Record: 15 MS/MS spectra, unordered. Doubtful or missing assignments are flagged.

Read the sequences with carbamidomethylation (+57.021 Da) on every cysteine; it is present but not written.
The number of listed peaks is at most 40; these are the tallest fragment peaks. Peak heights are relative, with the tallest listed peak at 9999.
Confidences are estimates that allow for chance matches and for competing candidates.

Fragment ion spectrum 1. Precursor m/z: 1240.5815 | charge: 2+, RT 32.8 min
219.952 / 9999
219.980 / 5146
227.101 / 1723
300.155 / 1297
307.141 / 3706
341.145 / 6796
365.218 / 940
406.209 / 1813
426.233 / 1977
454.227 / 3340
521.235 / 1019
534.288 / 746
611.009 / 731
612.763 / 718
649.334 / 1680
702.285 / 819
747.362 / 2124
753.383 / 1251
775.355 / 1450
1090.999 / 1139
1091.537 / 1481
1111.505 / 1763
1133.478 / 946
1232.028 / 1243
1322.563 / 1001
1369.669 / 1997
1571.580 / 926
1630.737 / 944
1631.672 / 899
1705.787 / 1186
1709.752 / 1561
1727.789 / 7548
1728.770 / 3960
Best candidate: DAIPENLPPLTADFAEDKDVCK with a sodium ion in place of a proton (+21.982 Da) (unlocalised) (0.40)
Observed mass: 2479.148 Da
Assigned peaks: 307.141 -> y2; 406.209 -> y3; 521.235 -> y4; 649.334 -> y5; 1111.505 -> y9; 1630.737 -> y14; 1727.789 -> y15; 1090.999 -> y19²⁺; 300.155 -> b3; 753.383 -> b7; 1369.669 -> b13; 702.285 -> y12-NH3²⁺; 1709.752 -> y15-H2O; 341.145 -> internal PEN; 454.227 -> internal IPEN

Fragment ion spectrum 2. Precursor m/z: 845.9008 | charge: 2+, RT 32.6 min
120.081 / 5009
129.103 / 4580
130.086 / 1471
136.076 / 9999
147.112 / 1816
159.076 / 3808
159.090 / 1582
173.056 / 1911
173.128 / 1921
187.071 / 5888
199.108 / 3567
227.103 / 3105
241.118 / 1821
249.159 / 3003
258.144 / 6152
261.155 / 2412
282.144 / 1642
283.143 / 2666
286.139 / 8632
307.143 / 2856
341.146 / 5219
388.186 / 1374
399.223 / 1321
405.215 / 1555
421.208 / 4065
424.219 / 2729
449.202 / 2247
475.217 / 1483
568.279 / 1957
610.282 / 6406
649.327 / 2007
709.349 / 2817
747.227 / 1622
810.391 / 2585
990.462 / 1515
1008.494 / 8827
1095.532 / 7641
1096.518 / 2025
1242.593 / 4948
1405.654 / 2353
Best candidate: N(+0.98)GLYFSPTTVGEYNK (0.98)
Monoisotopic mass: 1689.7886 Da | Share of listed intensity explained: 73% | From protein: Exported protein 3 (PF3D7_1024800, Q8IJF6) | Location: 451-465 | Protein's organism: Plasmodium falciparum | Observed mass: 1689.787 Da
Assigned peaks: 147.112 -> y1; 261.155 -> y2; 424.219 -> y3; 610.282 -> y5; 709.349 -> y6; 810.391 -> y7; 1008.494 -> y9; 1095.532 -> y10; 1242.593 -> y11; 1405.654 -> y12; 173.056 -> b2; 286.139 -> b3; 449.202 -> b4; 129.103 -> y1-H2O; 130.086 -> y1-NH3; 258.144 -> a3; 421.208 -> a4; 159.076 -> internal GE-CO; 187.071 -> internal GE; 199.108 -> internal PT; 399.223 -> internal PTTV; 120.081 -> immonium F; 136.076 -> immonium Y

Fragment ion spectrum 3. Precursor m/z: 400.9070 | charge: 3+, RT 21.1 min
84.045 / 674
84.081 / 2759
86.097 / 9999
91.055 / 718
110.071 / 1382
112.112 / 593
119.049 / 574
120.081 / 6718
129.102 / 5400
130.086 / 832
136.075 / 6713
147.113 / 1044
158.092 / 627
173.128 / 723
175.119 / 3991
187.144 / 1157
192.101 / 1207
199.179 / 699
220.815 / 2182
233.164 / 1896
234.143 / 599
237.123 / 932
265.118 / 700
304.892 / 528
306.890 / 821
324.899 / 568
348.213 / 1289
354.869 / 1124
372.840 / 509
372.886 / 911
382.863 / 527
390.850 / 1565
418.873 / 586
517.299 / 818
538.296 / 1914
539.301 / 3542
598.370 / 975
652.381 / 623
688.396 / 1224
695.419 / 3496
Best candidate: YTIKPPQVVR (0.65)
Observed mass: 1199.699 Da
Assigned peaks: 175.119 -> y1; 598.370 -> y5; 695.419 -> y6; 348.213 -> y6²⁺; 265.118 -> b2; 158.092 -> y1-NH3; 237.123 -> a2; 84.045 -> immonium Q-NH3; 84.081 -> immonium K-NH3; 86.097 -> immonium L/I; 136.075 -> immonium Y

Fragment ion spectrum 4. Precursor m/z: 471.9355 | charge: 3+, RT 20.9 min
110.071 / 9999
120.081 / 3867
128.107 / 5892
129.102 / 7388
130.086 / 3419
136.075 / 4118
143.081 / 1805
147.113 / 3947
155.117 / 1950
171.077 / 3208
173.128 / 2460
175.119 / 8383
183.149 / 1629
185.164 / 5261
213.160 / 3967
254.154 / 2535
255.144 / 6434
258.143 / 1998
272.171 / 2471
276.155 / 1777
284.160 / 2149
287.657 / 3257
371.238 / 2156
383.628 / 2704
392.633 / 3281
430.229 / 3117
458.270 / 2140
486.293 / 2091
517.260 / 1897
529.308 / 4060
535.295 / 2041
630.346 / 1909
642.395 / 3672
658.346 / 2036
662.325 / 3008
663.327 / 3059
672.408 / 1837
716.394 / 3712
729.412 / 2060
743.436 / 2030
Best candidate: (+42.01)-IQHHTLLASPVR (0.60)
Observed mass: 1412.785 Da
Assigned peaks: 175.119 -> y1; 371.238 -> y3; 458.270 -> y4; 529.308 -> y5; 642.395 -> y6; 284.160 -> b2; 128.107 -> a1; 110.071 -> immonium H

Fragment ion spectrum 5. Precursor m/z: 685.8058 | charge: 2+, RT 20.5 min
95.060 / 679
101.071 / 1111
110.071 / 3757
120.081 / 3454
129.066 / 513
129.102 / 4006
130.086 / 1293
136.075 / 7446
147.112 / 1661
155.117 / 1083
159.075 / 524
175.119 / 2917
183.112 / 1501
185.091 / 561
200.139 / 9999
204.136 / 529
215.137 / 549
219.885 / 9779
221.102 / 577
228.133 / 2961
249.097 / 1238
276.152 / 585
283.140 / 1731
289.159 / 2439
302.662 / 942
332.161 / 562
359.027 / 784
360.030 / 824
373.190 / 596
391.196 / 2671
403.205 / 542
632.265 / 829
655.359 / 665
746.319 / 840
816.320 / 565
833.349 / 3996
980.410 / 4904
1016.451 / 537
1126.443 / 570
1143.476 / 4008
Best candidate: NLYFSNNN(+0.98)NNR (0.50); alternatively NLYFSNN(+0.98)NNNR (0.35); alternatively NLYFSNNNN(+0.98)NR (0.05)
The site of the modification is ambiguous.
From protein: Ubiquitin-like protein, putative (PF3D7_0922100, Q8I2T2) | Location: 942-952 | Protein's organism: Plasmodium falciparum | Observed mass: 1369.597 Da
Assigned peaks (first sequence): 175.119 -> y1; 289.159 -> y2; 403.205 -> y3; 632.265 -> y5; 746.319 -> y6; 833.349 -> y7; 980.410 -> y8; 1143.476 -> y9; 228.133 -> b2; 391.196 -> b3; 816.320 -> y7-NH3; 1126.443 -> y9-NH3; 373.190 -> b3-H2O; 200.139 -> a2; 120.081 -> immonium F; 136.075 -> immonium Y

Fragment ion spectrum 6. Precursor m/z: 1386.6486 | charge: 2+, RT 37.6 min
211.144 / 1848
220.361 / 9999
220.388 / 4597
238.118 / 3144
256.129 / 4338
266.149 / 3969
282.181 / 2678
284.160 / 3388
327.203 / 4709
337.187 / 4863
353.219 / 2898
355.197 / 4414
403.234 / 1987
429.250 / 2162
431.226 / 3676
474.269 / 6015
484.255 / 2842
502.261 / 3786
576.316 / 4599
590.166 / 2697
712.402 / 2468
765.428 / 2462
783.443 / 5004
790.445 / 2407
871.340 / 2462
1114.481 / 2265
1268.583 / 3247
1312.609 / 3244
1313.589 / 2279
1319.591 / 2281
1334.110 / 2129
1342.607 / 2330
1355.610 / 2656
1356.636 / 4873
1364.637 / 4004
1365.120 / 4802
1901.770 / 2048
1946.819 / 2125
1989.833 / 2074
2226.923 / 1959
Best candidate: APSVFPLAPCCGDTPSSTVTLGCLVK with a potassium ion in place of a proton (+37.956 Da) (unlocalised) (0.40)
Observed mass: 2771.283 Da
Assigned peaks: 576.316 -> y5; 790.445 -> y7; 1989.833 -> y18; 256.129 -> b3; 355.197 -> b4; 502.261 -> b5; 712.402 -> b7; 783.443 -> b8; 1342.607 -> y25-NH3²⁺; 238.118 -> b3-H2O; 337.187 -> b4-H2O; 484.255 -> b5-H2O; 765.428 -> b8-H2O; 327.203 -> a4; 474.269 -> a5; 266.149 -> internal PSV-H2O; 282.181 -> internal PLA; 284.160 -> internal PSV; 429.250 -> internal FPLA; 431.226 -> internal PSVF

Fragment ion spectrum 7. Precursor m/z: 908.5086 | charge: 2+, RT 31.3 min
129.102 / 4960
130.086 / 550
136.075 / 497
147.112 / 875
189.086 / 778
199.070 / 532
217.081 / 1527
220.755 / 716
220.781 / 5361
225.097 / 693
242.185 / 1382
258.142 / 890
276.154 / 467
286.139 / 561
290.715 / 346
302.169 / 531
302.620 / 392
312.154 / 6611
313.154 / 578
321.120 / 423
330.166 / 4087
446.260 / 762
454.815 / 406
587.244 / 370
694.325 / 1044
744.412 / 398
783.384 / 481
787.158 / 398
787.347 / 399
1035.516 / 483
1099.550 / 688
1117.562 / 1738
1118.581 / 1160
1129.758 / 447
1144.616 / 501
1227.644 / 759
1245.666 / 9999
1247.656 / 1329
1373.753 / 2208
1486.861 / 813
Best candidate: DTIIKPLLVEPEGLEK plus a sodium ion in place of a proton (+21.982 Da), site not determined (0.90)
From protein: Alpha-2-macroglobulin (A2M, Q7SIH1) | Location: 898-913 | Protein's organism: Bos taurus | Observed mass: 1815.003 Da
Assigned peaks: 147.112 -> y1; 276.154 -> y2; 446.260 -> y4; 694.325 -> y6; 1035.516 -> y9; 1245.666 -> y11; 1373.753 -> y12; 1486.861 -> y13; 217.081 -> b2; 330.166 -> b3; 129.102 -> y1-H2O; 130.086 -> y1-NH3; 258.142 -> y2-H2O; 1227.644 -> y11-H2O; 199.070 -> b2-H2O; 312.154 -> b3-H2O; 189.086 -> a2; 302.169 -> a3; 242.185 -> internal IK

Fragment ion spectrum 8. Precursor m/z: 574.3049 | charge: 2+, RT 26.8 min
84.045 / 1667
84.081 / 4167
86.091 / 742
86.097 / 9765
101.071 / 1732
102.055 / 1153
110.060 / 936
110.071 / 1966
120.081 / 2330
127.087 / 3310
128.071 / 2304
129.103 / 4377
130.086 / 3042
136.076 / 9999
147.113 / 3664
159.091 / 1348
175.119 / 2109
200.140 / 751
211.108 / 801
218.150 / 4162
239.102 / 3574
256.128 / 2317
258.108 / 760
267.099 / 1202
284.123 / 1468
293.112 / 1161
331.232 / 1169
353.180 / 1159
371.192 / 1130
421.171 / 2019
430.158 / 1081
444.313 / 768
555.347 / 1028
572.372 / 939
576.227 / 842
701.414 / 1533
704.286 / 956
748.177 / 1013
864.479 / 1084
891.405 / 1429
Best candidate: (+26.02)-QEYEQLIAK (0.85)
Monoisotopic mass: 1146.5921 Da | Share of listed intensity explained: 79% | From protein: Keratin, type I cytoskeletal 9 (KRT9, P35527) | Location: 328-336 | Protein's organism: Homo sapiens | Observed mass: 1146.595 Da
Assigned peaks: 147.113 -> y1; 218.150 -> y2; 331.232 -> y3; 444.313 -> y4; 572.372 -> y5; 701.414 -> y6; 864.479 -> y7; 284.123 -> b2; 576.227 -> b4; 704.286 -> b5; 129.103 -> y1-H2O; 130.086 -> y1-NH3; 200.140 -> y2-H2O; 555.347 -> y5-NH3; 267.099 -> b2-NH3; 430.158 -> b3-NH3; 127.087 -> a1; 256.128 -> a2; 258.108 -> internal EQ; 293.112 -> internal EY; 353.180 -> internal EQL-H2O; 371.192 -> internal EQL; 421.171 -> internal YEQ; 84.045 -> immonium E-H2O; 84.081 -> immonium K-NH3; 86.097 -> immonium L/I; 101.071 -> immonium Q; 102.055 -> immonium E; 136.076 -> immonium Y

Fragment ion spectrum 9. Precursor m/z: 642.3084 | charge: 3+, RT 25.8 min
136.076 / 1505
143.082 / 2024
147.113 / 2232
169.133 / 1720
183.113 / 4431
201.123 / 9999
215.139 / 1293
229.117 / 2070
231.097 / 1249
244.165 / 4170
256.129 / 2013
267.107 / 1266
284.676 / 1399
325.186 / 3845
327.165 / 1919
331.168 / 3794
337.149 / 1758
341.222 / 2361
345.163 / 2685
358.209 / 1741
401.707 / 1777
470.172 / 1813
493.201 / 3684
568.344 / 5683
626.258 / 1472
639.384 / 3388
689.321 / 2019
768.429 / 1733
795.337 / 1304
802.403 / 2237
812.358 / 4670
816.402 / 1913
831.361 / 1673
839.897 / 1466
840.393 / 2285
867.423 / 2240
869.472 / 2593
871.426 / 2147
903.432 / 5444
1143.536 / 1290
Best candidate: no confident match
Observed mass: 1923.903 Da

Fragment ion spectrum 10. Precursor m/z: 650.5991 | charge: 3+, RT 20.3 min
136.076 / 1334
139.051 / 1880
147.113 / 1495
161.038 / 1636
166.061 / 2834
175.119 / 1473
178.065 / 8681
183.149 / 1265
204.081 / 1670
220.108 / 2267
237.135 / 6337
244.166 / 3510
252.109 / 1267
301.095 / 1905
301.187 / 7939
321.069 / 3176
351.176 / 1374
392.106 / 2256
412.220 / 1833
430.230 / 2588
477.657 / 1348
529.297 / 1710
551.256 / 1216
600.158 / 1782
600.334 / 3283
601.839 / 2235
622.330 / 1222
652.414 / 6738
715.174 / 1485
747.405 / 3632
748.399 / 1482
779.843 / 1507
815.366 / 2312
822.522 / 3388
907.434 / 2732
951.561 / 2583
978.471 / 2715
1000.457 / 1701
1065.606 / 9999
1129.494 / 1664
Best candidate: CCAADDKEACFAVEGPK with a sodium ion in place of a proton (+21.982 Da) (unlocalised) (0.90)
From protein: Albumin (ALB, P02769) | Location: 581-597 | Protein's organism: Bos taurus | Observed mass: 1948.775 Da
Assigned peaks: 147.113 -> y1; 244.166 -> y2; 301.187 -> y3; 430.230 -> y4; 529.297 -> y5; 600.334 -> y6; 747.405 -> y7; 907.434 -> y8; 978.471 -> y9; 779.843 -> y14²⁺; 815.366 -> y15²⁺; 321.069 -> b2; 392.106 -> b3; 715.174 -> b6; 412.220 -> y4-H2O; 477.657 -> b8-H2O²⁺

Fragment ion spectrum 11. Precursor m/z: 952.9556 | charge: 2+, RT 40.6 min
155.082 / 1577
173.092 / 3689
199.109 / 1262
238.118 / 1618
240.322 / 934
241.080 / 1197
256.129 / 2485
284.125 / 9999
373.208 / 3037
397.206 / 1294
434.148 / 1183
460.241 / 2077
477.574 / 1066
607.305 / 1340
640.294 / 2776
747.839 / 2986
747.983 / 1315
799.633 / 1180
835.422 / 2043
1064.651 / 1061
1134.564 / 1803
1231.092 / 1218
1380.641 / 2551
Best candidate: (+26.02)-EQLQDMGLEDLFSPEK (0.90)
Monoisotopic mass: 1903.8873 Da | Share of listed intensity explained: 59% | From protein: Antithrombin-III (SERPINC1, P41361) | Location: 366-381 | Protein's organism: Bos taurus | Observed mass: 1903.897 Da
Assigned peaks: 373.208 -> y3; 460.241 -> y4; 607.305 -> y5; 835.422 -> y7; 1134.564 -> y10; 1380.641 -> y12; 284.125 -> b2; 397.206 -> b3; 640.294 -> b5; 256.129 -> a2

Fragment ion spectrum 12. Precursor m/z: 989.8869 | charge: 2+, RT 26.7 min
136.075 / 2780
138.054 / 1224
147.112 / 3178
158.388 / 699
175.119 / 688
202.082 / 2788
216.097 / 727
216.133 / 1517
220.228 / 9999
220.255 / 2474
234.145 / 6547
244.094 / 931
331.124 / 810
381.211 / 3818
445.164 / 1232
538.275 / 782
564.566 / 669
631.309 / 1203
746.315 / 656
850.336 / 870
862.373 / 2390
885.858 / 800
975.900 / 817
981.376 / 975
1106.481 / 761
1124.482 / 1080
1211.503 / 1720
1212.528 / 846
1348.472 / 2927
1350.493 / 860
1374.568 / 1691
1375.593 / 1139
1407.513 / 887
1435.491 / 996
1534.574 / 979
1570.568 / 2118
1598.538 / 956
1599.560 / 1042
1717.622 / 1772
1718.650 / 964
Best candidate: NSNECYSGGIEDSYFSK with a sodium ion in place of a proton (+21.982 Da) (unlocalised) (0.90)
From protein: Ubiquitin-like protein, putative (PF3D7_0922100, Q8I2T2) | Location: 709-725 | Protein's organism: Plasmodium falciparum | Observed mass: 1977.759 Da
Assigned peaks: 147.112 -> y1; 234.145 -> y2; 381.211 -> y3; 631.309 -> y5; 1124.482 -> y10; 1211.503 -> y11; 1374.568 -> y12; 202.082 -> b2; 445.164 -> b4; 1348.472 -> b12; 1435.491 -> b13; 1598.538 -> b14; 216.133 -> y2-H2O; 1106.481 -> y10-H2O; 1570.568 -> a14; 981.376 -> parent-NH3²⁺; 216.097 -> internal NE-CO; 244.094 -> internal NE; 331.124 -> internal SNE; 136.075 -> immonium Y

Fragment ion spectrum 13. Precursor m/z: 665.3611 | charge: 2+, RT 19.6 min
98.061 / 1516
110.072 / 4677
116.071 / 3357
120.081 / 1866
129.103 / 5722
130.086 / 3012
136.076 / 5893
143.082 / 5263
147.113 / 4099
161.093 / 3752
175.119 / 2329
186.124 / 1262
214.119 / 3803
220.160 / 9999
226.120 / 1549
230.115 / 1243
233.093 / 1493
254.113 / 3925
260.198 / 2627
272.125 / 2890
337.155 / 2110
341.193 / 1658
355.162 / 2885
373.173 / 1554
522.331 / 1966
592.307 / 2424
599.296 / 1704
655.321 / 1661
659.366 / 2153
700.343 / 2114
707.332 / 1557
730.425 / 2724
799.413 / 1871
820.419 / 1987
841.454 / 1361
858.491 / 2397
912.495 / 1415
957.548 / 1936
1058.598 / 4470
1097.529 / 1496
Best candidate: (+42.01)-TQTVQAHYVLK (0.90)
Monoisotopic mass: 1328.7089 Da | Share of listed intensity explained: 53% | From protein: Alpha-2-macroglobulin (A2M, Q7SIH1) | Location: 473-483 | Protein's organism: Bos taurus | Observed mass: 1328.708 Da
Assigned peaks: 147.113 -> y1; 260.198 -> y2; 522.331 -> y4; 730.425 -> y6; 858.491 -> y7; 957.548 -> y8; 1058.598 -> y9; 272.125 -> b2; 373.173 -> b3; 592.307 -> b10²⁺; 129.103 -> y1-H2O; 130.086 -> y1-NH3; 841.454 -> y7-NH3; 254.113 -> b2-H2O; 355.162 -> b3-H2O; 116.071 -> a1; 230.115 -> internal QT; 110.072 -> immonium H; 136.076 -> immonium Y

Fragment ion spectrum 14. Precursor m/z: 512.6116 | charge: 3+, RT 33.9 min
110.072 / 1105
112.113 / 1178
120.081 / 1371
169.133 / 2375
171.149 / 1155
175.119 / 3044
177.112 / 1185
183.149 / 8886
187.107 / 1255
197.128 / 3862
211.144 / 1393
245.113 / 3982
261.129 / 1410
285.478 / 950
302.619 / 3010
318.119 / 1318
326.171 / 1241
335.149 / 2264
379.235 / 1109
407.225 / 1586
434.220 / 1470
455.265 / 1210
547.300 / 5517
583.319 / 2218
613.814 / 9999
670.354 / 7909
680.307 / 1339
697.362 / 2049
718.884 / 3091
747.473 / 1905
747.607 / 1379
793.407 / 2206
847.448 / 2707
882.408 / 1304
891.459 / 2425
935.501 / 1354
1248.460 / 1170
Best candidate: VPIGTVSVVDLVCR + a sodium ion in place of a proton (+21.982 Da) (site open) (0.90)
From protein: Glyceraldehyde-3-phosphate dehydrogenase (PF3D7_1462800, Q8IKK7) | Location: 238-251 | Protein's organism: Plasmodium falciparum | Observed mass: 1534.813 Da
Assigned peaks: 175.119 -> y1; 335.149 -> y2; 434.220 -> y3; 547.300 -> y4; 613.814 -> y11²⁺; 670.354 -> y12²⁺; 718.884 -> y13²⁺; 197.128 -> b2; 318.119 -> y2-NH3; 169.133 -> a2; 183.149 -> internal PI-CO; 187.107 -> internal VS; 211.144 -> internal PI

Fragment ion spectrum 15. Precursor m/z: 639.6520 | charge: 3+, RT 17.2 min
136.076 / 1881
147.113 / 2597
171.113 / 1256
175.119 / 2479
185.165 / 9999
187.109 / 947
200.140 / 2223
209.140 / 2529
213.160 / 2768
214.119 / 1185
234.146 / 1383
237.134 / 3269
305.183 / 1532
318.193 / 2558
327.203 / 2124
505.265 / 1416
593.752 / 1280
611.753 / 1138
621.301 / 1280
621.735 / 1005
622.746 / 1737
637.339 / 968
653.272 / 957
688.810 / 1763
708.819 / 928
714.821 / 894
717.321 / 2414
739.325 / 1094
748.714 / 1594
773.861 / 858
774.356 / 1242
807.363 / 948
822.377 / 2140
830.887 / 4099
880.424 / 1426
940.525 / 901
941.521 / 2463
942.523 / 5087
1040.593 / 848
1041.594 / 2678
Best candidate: IVNITPVNEEHKAEASK plus a calcium ion in place of two protons (+37.947 Da), site not determined (0.90)
From protein: Membrane associated histidine-rich protein 2 (PF3D7_1353200, Q8IDG8) | Location: 104-120 | Protein's organism: Plasmodium falciparum | Observed mass: 1915.934 Da
Assigned peaks: 147.113 -> y1; 234.146 -> y2; 305.183 -> y3; 505.265 -> y5; 688.810 -> y12²⁺; 213.160 -> b2; 327.203 -> b3; 185.165 -> a2

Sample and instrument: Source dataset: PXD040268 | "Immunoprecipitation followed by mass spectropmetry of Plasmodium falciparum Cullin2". The specimen is from Plasmodium falciparum 3D7. The study identifies interaction partners of Plasmodium falciparum Cullin-2 by anti-HA immunoprecipitation and mass spectrometry. Parasites expressing HA-tagged Cullin-2 (cDDHA knock-in, kept on trimethoprim) were compared with wild-type parasite control immunoprecipitates in three experiments. Conditions of this sample: material: asexual blood-stage parasites (saponin-isolated); genotype: PfCullin-2-cDDHA knock-in (HA-tagged); treatment: bait PfCullin-2-HA; extract: anti-HA immunoprecipitate. The digestion used trypsin. Data were collected with HCD fragmentation on Q Exactive HF.